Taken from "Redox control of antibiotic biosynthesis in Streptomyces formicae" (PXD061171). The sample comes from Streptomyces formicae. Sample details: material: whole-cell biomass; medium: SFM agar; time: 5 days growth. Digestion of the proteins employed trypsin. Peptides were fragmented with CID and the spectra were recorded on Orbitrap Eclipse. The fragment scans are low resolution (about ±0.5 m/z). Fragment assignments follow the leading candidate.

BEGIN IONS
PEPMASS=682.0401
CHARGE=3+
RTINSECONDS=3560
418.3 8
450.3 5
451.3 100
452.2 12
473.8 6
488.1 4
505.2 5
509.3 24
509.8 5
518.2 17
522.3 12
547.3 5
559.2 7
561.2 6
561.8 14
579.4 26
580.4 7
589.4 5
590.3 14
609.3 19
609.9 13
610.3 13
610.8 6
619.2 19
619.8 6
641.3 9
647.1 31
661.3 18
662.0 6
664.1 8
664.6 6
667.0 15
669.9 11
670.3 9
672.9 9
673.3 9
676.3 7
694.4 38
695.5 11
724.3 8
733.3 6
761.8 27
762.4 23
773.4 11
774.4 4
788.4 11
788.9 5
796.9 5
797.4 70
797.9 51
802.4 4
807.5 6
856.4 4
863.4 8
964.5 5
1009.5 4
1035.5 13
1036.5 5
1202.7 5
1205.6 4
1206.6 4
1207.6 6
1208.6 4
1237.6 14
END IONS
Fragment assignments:
418.3 → b1
451.3 → y1
452.2 → y1 13C
473.8 → b7-H2O^2
509.3 → b8-H2O^2
518.2 → b8^2
522.3 → y2
547.3 → b2
561.8 → b9^2
579.4 → y3
580.4 → y3 13C
619.2 → b10^2
661.3 → b4
667.0 → b11-H2O^2
694.4 → y4
695.5 → y4 13C
724.3 → b12-H2O^2
733.3 → b12^2
761.8 → b13^2
762.4 → b5
788.4 → b14-H2O^2
797.4 → b14^2
807.5 → y5
863.4 → b6
964.5 → b7
1009.5 → y7
1035.5 → b8
1036.5 → b8 13C
1237.6 → b10
Leading candidate: [+304.2071]-LEGGTTTASDIDGAK[+304.2071] (very strong, 99%)
PTMs: a TMTpro tag on the N-terminus and a TMTpro tag on K15
Precursor error: +0.2 ppm
Backbone bonds with an ion: 13 of 14
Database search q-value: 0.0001
Source protein: Dimeric protein (KY5_3683c, A0A291QAI4)
Taxon: Streptomyces formicae
Order not fixed by the main ion series: none